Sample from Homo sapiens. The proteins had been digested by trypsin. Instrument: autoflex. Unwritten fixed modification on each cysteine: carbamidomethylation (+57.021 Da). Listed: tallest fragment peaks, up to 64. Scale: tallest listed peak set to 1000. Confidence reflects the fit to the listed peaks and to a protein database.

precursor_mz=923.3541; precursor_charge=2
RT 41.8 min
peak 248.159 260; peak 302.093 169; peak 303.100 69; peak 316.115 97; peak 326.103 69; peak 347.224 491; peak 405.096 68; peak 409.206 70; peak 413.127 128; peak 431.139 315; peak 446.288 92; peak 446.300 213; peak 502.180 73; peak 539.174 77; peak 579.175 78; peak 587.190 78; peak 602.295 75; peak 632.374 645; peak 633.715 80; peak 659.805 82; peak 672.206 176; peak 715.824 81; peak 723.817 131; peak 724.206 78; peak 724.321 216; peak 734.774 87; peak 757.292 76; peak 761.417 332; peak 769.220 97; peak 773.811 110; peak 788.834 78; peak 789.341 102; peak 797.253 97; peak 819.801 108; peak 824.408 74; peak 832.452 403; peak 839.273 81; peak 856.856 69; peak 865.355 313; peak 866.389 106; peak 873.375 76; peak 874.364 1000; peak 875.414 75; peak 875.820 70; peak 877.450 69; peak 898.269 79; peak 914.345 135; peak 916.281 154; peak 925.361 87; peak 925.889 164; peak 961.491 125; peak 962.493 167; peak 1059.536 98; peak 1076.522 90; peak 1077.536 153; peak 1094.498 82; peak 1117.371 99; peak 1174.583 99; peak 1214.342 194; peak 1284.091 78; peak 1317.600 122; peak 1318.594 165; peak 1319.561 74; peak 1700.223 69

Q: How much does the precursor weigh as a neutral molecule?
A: The expression (m/z − 1.00728) × 2 evaluates to 1844.694 Da.

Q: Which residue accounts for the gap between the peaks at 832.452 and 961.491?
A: The observed gap, 129.039, agrees with the residue mass of glutamate (E), 129.043.

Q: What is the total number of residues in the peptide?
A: 16 residues long.

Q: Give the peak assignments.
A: p-H3PO4++ 874.364, y5 632.374, y3 347.224, y7 832.452, y6 761.417, b4 431.139, y2 248.159, y13-H3PO4++ 13C 724.321, y4 446.300, b11 1214.342, b7-H3PO4 672.206, b3 302.093, y12-H3PO4 13C 1318.594, b9-H3PO4 916.281, p-H2O++ 914.345, y13-H3PO4++ 723.817, b4-H2O 413.127, y8 961.491, y12-H3PO4 1317.600, internal GEE 316.115, y9 1076.522

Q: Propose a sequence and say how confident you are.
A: DGEEGS[+79.9663]DDEAEWVVTK
Confidence: 99%

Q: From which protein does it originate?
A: EH domain-containing protein 2 (EHD2, Q9NZN4), residues 433 to 448.